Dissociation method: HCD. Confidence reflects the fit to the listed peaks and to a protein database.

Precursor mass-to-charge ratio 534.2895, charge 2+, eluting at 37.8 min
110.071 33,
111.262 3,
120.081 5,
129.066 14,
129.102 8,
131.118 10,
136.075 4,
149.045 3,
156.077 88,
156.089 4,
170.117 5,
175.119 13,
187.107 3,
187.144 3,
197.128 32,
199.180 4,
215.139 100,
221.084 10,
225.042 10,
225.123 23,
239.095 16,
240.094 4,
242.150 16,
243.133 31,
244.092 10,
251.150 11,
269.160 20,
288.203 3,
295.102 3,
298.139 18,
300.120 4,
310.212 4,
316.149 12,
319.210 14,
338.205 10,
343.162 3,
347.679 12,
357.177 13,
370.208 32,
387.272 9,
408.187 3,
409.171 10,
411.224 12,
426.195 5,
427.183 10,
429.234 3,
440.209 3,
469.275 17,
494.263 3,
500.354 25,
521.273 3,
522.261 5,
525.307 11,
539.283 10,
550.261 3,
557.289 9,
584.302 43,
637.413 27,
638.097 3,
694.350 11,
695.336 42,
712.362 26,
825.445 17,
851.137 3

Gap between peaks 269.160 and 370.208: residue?
gap=101.048; residue=threonine (T); residue mass=101.048

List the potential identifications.
1. EIIQDVTLH [0.99]

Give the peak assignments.
110.071 Imm-H | 156.077 y1 | 215.139 a2 | 225.123 b2-H2O | 242.150 internal IQ | 243.133 b2 | 244.092 internal QD | 251.150 y2-H2O | 269.160 y2 | 298.139 internal DVT-H2O | 316.149 internal DVT | 338.205 b3-H2O | 343.162 internal QDV | 347.679 y6-H2O++ | 357.177 internal IQD | 370.208 y3 | 429.234 internal DVTL | 469.275 y4 | 584.302 y5 | 694.350 y6-H2O | 695.336 y6-NH3 | 712.362 y6 | 825.445 y7